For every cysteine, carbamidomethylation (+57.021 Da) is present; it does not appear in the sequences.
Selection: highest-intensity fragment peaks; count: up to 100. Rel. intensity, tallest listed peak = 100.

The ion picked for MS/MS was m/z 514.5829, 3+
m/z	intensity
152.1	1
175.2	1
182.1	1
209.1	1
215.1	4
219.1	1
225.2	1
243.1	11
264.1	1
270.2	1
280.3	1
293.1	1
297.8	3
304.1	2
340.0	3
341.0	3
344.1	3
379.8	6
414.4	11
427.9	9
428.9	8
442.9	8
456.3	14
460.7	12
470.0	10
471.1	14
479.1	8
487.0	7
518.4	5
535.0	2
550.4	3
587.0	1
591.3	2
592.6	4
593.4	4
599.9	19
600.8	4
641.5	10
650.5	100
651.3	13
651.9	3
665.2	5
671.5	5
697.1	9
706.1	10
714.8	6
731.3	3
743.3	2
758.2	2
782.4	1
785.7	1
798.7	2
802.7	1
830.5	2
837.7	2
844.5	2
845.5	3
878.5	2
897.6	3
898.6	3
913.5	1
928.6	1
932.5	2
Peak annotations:
ion	m/z
y4	456.3
y5	593.4
y8++	460.7
y9++	518.4
y10++	599.9
y11++	650.5
y12++	714.8
b2	243.1
b3	344.1
y12-H2O++	706.1
y12-H2O+++	471.1
a2	215.1
Candidate sequences: {"LETYDNNVHPPSR": 0.99}
Chemical formula: C66H100N20O23 | Calculated monoisotopic mass: 1540.7270 Da | Explained intensity: 52% | Cleavages seen: 7 of 12 | Observed mass: 1540.727 Da | Stretches of unproven order: N6-V8, P10-R13

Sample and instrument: Material from Populus tremula x Populus alba was analysed. The peptides come from proteins digested with trypsin. Mass spectrometer used: LTQ Orbitrap Velos. Low-resolution MS/MS; allow 0.5 m/z on fragment masses.